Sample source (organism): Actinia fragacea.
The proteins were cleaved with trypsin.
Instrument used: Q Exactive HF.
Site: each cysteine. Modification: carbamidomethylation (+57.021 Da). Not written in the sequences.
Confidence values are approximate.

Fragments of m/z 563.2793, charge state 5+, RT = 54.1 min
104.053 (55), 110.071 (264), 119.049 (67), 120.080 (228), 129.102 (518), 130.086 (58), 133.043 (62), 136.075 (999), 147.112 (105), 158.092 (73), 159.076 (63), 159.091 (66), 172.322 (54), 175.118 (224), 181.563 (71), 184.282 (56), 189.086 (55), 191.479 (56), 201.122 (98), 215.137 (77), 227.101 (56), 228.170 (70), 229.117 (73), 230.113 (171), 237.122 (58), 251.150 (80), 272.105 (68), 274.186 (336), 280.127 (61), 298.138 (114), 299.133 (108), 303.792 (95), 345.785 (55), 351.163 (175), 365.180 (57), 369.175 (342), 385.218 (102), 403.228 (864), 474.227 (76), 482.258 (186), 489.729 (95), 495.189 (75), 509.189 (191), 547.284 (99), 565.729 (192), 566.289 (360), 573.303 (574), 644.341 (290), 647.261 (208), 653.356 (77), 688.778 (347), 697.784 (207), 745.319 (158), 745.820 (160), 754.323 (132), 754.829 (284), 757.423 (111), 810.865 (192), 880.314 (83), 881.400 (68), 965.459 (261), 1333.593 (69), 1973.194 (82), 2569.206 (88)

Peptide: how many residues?
Residues: 23.

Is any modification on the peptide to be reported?
None.

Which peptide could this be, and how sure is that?
CKDDEMTHLYTLIVKPSNTYEVR
P(correct): 0.98
Could also be: n/a

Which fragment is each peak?
104.053	imm(M)
110.071	imm(H)
133.043	a1
136.075	imm(Y)
158.092	y1-NH3
175.118	y1
201.122	internal EV-CO
215.137	internal TL
228.170	internal VK
229.117	internal EV
251.150	internal HL
272.105	b2-NH3
274.186	y2
299.133	internal PSN
385.218	y3-H2O
403.228	y3
474.227	y8-H2O++
509.189	b8++
547.284	y9++
565.729	b9++
566.289	y4
647.261	b10++
653.356	y11++
688.778	b11-H2O++
697.784	b11++
745.319	b12-H2O++
745.820	b12-NH3++
754.323	b12++
810.865	b13++
880.314	b7
965.459	y8

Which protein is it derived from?
Calreticulin (LOC116307343, A0A6P8J0L6, Actinia tenebrosa), residues 162 to 184.

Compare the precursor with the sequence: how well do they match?
The m/z should be 563.2787 in theory, so the error is +1.1 ppm.

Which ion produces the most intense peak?
m/z: 136.075 | Ion: imm(Y) | Description: the immonium ion of tyrosine

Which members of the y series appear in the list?
y1, y2, y3, y4, y8, y9 and y11.